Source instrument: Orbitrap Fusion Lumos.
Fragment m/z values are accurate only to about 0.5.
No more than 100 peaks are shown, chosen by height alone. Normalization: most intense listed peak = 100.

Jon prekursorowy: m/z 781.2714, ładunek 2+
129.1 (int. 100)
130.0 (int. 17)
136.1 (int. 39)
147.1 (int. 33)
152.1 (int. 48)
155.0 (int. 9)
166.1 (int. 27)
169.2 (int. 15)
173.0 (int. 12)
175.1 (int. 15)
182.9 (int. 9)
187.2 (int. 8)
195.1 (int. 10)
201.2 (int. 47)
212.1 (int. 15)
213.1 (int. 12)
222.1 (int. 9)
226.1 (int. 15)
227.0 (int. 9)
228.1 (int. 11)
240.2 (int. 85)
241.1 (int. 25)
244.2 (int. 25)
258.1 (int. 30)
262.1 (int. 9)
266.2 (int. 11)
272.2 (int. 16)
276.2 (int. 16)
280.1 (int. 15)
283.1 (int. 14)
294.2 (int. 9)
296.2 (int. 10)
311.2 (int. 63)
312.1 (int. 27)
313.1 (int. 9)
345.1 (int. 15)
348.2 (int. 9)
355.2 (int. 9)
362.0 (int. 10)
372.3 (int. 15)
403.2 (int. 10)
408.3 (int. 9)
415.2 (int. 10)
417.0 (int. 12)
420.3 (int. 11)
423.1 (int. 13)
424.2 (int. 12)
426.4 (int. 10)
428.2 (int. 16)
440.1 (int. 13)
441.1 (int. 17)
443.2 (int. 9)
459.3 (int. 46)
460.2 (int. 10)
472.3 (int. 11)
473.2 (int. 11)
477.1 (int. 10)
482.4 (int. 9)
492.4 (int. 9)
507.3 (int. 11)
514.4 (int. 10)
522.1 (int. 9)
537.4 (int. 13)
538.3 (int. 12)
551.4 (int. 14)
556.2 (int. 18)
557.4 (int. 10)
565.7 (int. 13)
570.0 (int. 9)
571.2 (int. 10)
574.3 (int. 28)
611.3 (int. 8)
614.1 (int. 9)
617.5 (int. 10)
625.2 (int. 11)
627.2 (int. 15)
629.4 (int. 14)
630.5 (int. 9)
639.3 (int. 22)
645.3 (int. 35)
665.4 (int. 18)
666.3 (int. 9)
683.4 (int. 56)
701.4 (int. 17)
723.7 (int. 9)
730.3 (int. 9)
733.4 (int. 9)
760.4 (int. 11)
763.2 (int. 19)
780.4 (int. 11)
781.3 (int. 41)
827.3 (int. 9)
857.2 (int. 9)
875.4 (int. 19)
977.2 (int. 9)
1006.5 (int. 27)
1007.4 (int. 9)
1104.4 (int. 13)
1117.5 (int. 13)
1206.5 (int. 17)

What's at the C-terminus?
Lysine, symbol K.

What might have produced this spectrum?
EQAEMDDADNS(+79.97)EK
Match probability: 0.99
Next best: none

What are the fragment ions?
y1-H2O	129.1
y1	147.1
b2-H2O	240.2
b2	258.1
y2	276.2
b3-H2O	311.2
y3-H3PO4	345.1
y6^2	372.3
b4-H2O	440.1
b4-NH3	441.1
y3	443.2
y4-H3PO4	459.3
y4-H3PO4 13C	460.2
b5-H2O	571.2
y5-H3PO4	574.3
y6-H3PO4	645.3
y7-H3PO4	760.4
y8-H3PO4	875.4
y9-H3PO4	1006.5
y9-H3PO4 13C	1007.4
y9	1104.4
y11-H3PO4	1206.5

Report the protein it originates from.
Serine/threonine-protein kinase PRP4 homolog (Prp4k, Q61136), residues 11 to 23.

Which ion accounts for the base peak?
Peak m/z 129.1 -> y1-H2O: the last residue (K), charge 1+ after loss of water.

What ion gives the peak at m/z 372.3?
m/z 372.3: y6^2, the last 6 residues (ADNSEK), charge 2+.

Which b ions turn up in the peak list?
b2.